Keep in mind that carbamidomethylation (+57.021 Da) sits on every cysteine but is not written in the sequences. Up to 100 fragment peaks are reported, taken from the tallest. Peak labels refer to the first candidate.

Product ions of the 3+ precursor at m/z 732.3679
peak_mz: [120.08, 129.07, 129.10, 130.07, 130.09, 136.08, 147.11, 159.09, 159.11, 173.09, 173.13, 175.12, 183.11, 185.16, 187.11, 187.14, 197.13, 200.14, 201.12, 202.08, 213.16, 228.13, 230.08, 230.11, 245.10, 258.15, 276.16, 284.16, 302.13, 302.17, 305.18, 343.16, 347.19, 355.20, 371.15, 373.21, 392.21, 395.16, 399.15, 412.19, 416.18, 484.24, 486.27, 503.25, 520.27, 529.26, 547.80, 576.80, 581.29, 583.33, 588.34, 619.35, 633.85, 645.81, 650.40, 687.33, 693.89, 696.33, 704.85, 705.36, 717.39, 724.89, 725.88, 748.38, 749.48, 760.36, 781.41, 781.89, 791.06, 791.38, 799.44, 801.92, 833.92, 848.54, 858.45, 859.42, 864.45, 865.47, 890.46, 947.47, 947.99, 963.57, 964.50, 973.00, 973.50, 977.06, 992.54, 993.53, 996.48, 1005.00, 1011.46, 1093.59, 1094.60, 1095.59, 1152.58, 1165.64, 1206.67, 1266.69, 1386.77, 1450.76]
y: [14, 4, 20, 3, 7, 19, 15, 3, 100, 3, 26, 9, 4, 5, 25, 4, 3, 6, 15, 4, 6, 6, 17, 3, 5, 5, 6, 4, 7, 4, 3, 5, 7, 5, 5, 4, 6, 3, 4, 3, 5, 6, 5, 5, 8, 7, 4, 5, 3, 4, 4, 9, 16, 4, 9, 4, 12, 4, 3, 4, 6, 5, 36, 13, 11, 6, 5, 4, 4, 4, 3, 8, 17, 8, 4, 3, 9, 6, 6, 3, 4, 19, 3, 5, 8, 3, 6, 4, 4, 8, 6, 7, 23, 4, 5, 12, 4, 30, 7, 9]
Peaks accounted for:
| m/z | ion |
|---|---|
| 147.11 | y1 +K |
| 276.16 | y2 +E |
| 347.19 | y3 +A |
| 588.34 | y5 +QL |
| 717.39 | y6 +E |
| 864.45 | y7 +F |
| 992.54 | y8 +K |
| 1093.59 | y9 +T |
| 1206.67 | y10 +L |
| 1450.76 | y12 +PM[Oxidation] |
| 725.88 | y12(2+) |
| 833.92 | y14(2+) +SE |
| 890.46 | y15(2+) +L |
| 1005.00 | y17(2+) +DN |
| 187.11 | b2 +SV |
| 302.13 | b3 +D |
| 416.18 | b4 +N |
| 529.26 | b5 +L |
| 129.10 | y1-H2O |
| 130.09 | y1-NH3 |
| 258.15 | y2-H2O |
| 1386.77 | y12-CH4SO |
| 693.89 | y12-CH4SO(2+) |
| 781.41 | y13-H2O(2+) |
| 781.89 | y13-NH3(2+) |
| 801.92 | y14-CH4SO(2+) |
| 973.00 | y17-CH4SO(2+) |
| 996.48 | y17-NH3(2+) |
| 399.15 | b4-NH3 |
| 159.11 | a2 |
| 343.16 | DNL internal |
| 120.08 | F immonium |
| 973.50 | y17-CH4SO(2+) isotope |
Possible sequences:
- SVDNLSEPM[Oxidation]LTKFEQLAEK (99%)
PTMs: oxidation on M9 | Chemical formula: C95H155N23O34S | Monoisotopic mass: 2194.0828 Da | Protein: Complement component C8 gamma chain (CO8G, E6ZIH6) | Protein positions: 156-174 | Neutral mass: 2194.082 Da | Order not shown by the fragments: S1-V2, S6-E7, P8-M9, Q15-L16

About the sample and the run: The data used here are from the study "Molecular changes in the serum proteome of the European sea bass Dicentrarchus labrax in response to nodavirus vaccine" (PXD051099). Species: Dicentrarchus labrax. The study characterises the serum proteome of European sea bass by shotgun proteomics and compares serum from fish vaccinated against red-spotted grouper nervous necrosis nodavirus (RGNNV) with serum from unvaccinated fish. The sample: material: blood serum. The enzyme used for digestion was trypsin. Measured on Orbitrap Exploris 480.